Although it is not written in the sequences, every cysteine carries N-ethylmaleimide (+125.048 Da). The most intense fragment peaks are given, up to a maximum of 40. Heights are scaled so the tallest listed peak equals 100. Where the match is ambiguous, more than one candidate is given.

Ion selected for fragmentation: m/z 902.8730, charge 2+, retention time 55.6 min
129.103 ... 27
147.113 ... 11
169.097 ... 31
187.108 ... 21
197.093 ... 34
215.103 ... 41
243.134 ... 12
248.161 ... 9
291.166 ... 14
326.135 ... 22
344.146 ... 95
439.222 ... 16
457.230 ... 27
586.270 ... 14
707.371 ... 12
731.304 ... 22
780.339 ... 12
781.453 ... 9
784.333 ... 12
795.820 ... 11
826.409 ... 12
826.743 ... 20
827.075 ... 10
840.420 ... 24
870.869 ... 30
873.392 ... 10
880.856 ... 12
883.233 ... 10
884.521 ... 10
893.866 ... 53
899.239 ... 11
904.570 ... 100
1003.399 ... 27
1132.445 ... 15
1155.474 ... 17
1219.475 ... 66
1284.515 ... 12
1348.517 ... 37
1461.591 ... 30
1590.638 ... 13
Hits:
* (ac)-TAELESEAM(ox)CHEGSK 0.65
Annotation:
129.103 ... 27 y(1)-H2O
147.113 ... 11 y(1)
169.097 ... 31 ?
187.108 ... 21 a(2)
197.093 ... 34 b(2)-H2O
215.103 ... 41 b(2)
243.134 ... 12 internal EL
248.161 ... 9 ?
291.166 ... 14 y(3)
326.135 ... 22 b(3)-H2O
344.146 ... 95 b(3)
439.222 ... 16 b(4)-H2O
457.230 ... 27 b(4)
586.270 ... 14 b(5)
707.371 ... 12 ?
731.304 ... 22 y(12)++
780.339 ... 12 ?
781.453 ... 9 ?
784.333 ... 12 b(7)-H2O
795.820 ... 11 y(13)++
826.409 ... 12 ?
826.743 ... 20 ?
827.075 ... 10 ?
840.420 ... 24 ?
870.869 ... 30 precursor-CH4SO++
873.392 ... 10 b(8)
880.856 ... 12 ?
883.233 ... 10 ?
884.521 ... 10 ?
893.866 ... 53 precursor-H2O++
899.239 ... 11 ?
904.570 ... 100 ?
1003.399 ... 27 y(8)
1132.445 ... 15 y(9)
1155.474 ... 17 y(10)-CH4SO
1219.475 ... 66 y(10)
1284.515 ... 12 y(11)-CH4SO
1348.517 ... 37 y(11)
1461.591 ... 30 y(12)
1590.638 ... 13 y(13)

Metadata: The biological source of the sample is Drosophila melanogaster. Recorded for this sample: strain: S2R+; material: cells; silac mix: Hakai knockdown (heavy) vs lacZ control knockdown (light), forward. The enzyme used for digestion was trypsin. MS instrument: Q Exactive Plus | fragmentation: HCD.